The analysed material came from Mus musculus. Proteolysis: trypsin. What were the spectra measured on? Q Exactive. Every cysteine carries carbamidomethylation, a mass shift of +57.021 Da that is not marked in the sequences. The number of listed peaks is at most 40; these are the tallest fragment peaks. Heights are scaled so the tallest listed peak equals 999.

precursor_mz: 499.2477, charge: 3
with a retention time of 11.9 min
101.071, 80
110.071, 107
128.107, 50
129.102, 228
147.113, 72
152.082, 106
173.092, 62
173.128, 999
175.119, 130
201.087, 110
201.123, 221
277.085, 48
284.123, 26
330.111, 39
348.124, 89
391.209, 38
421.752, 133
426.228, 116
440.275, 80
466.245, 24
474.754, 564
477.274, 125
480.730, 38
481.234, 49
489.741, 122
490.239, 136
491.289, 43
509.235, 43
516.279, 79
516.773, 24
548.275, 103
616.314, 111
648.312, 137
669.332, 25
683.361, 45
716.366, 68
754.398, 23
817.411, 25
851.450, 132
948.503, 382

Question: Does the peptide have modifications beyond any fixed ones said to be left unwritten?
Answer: Yes (oxidation on M5).

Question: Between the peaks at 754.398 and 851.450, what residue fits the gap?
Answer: Subtraction gives 97.052, which matches the residue mass of proline (P) (97.053).

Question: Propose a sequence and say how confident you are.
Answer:
1. TVAEM[Oxidation]PPAQDHKR - 99%

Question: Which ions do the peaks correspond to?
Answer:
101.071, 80 immonium Q
110.071, 107 immonium H
128.107, 50 ?
129.102, 228 ?
147.113, 72 ?
152.082, 106 ?
173.092, 62 int(AE-CO)
173.128, 999 a2
175.119, 130 y1
201.087, 110 int(AE)
201.123, 221 b2
277.085, 48 int(EM[Oxidation])
284.123, 26 ?
330.111, 39 int(AEM[Oxidation]-H2O)
348.124, 89 int(AEM[Oxidation])
391.209, 38 ?
421.752, 133 ?
426.228, 116 y7^2
440.275, 80 y3
466.245, 24 y8-NH3^2
474.754, 564 y8^2
477.274, 125 ?
480.730, 38 ?
481.234, 49 ?
489.741, 122 ?
490.239, 136 ?
491.289, 43 ?
509.235, 43 int(PPAQD)
516.279, 79 ?
516.773, 24 ?
548.275, 103 y9^2
616.314, 111 y11-CH4SO^2
648.312, 137 y11^2
669.332, 25 ?
683.361, 45 y5
716.366, 68 ?
754.398, 23 y6
817.411, 25 ?
851.450, 132 y7
948.503, 382 y8